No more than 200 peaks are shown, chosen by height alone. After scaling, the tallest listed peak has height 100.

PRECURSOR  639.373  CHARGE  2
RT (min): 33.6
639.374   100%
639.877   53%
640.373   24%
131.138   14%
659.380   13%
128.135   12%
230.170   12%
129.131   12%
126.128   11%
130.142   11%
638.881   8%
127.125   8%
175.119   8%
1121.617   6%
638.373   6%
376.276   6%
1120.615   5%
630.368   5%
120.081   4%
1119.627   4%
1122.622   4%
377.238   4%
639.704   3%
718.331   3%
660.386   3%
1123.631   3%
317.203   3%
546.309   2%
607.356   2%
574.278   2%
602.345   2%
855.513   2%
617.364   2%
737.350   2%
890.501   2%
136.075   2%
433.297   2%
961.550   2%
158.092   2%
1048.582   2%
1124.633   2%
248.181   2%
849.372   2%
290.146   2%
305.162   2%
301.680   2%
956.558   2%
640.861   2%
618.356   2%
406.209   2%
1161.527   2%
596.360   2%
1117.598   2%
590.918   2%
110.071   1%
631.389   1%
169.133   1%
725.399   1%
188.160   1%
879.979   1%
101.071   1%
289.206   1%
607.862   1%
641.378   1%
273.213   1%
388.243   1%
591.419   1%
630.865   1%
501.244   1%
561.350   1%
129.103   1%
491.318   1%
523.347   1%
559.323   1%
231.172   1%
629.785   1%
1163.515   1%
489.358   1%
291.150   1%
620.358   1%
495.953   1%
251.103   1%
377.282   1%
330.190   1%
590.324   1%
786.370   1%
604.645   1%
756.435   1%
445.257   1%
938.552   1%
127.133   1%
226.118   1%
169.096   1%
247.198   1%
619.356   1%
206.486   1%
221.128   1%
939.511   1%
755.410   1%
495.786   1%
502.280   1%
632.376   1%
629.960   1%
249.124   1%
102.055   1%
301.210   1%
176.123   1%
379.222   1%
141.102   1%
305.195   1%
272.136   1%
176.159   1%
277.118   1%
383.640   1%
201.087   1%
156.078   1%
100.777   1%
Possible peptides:
  [+229.1629]-SAGTLPVTFR (prob. 99%)
Mods: a TMT 6/10/11-plex tag on the N-terminus
Chemical formula: C55[13C]4H97N14[15N]O16
Calculated mass: 1276.7342 Da
Intensity explained: 69%
Bonds covered: 9 of 9
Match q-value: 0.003
Precursor neutral mass: 1276.731 Da
Cleavage: one end was not made by the enzyme
Order not fixed by the main ion series: none
Assignments: 175.119 [y1+], 890.501 [y8+], 961.550 [y9+], 317.203 [b1+], 388.243 [b2+], 445.257 [b3+], 546.309 [b4+], 659.380 [b5+], 756.435 [b6+], 855.513 [b7+], 956.558 [b8+], 158.092 [y1-NH3+], 305.162 [y2-NH3+], 406.209 [y3-NH3+], 938.552 [b8-H2O+], 289.206 [a1+], 630.368 [prec-H2O++], 639.374 [prec++], 120.081 [imm(F)], 230.170 [tag ion], 126.128 [reporter ion], 127.125 [reporter ion], 127.133 [reporter ion], 128.135 [reporter ion], 129.131 [reporter ion], 130.142 [reporter ion], 131.138 [reporter ion], 176.123 [y1+ 13C], 231.172 [tag ion 13C], 630.865 [prec-H2O++ 13C], 639.877 [prec++ 13C], 640.373 [prec++ 13C2], 660.386 [b5+ 13C]

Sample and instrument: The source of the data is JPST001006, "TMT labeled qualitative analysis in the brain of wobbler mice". Sampled organism(s): Mus musculus. Digest: trypsin. Acquisition was done on Q Exactive.